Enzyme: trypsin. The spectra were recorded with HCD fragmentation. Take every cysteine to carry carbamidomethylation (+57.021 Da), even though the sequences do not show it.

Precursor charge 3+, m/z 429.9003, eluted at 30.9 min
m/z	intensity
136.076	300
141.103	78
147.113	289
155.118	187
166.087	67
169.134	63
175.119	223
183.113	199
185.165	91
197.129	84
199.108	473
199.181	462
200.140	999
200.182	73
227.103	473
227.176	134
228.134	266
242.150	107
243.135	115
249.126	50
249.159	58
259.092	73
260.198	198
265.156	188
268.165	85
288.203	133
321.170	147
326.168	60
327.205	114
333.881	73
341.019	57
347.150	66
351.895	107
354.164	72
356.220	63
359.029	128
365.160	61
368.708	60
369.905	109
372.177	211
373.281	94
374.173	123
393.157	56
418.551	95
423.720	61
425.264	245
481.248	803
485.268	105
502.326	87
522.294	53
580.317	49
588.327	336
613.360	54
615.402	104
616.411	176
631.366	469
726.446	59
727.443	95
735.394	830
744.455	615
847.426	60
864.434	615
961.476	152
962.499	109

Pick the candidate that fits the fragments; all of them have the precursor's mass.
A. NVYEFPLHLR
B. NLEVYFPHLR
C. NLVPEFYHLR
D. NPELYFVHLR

Answer: C, NLVPEFYHLR.

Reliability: secure, 99%
Ions assigned:
Y immonium	136.076
VP-CO internal	169.134
y1	175.119
VP internal	197.129
PE-CO internal	199.108
a2	200.140
PE internal	227.103
b2	228.134
y2	288.203
y7+++	321.170
b3	327.205
PEF internal	374.173
y6-H2O++	423.720
y3	425.264
y7++	481.248
y4	588.327
y5	735.394
y6	864.434